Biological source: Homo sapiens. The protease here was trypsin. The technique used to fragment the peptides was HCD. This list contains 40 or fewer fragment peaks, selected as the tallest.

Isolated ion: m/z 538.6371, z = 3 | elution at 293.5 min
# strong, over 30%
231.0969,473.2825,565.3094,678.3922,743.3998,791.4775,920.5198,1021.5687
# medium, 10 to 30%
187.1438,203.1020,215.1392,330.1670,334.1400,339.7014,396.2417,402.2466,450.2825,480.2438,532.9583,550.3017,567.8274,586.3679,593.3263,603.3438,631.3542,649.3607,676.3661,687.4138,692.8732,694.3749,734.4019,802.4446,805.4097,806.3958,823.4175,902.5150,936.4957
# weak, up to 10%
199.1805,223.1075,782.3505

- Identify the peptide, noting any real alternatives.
  - KTSYLTELIDRFK: very strong, 99%

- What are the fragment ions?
  450.2825 → y3
565.3094 → y4
678.3922 → y5
339.7014 → y5^2+
791.4775 → y6
396.2417 → y6^2+
920.5198 → y7
1021.5687 → y8
567.8274 → y9^2+
649.3607 → y10^2+
692.8732 → y11^2+
743.3998 → y12^2+
480.2438 → b4
593.3263 → b5
694.3749 → b6
823.4175 → b7
936.4957 → b8
734.4019 → b12^2+
902.5150 → y7-18
676.3661 → b6-18
805.4097 → b7-18
806.3958 → b7-17
532.9583 → prec-17^3+
187.1438 → LT-28 internal
203.1020 → TE-28 internal
215.1392 → LT internal
231.0969 → TE internal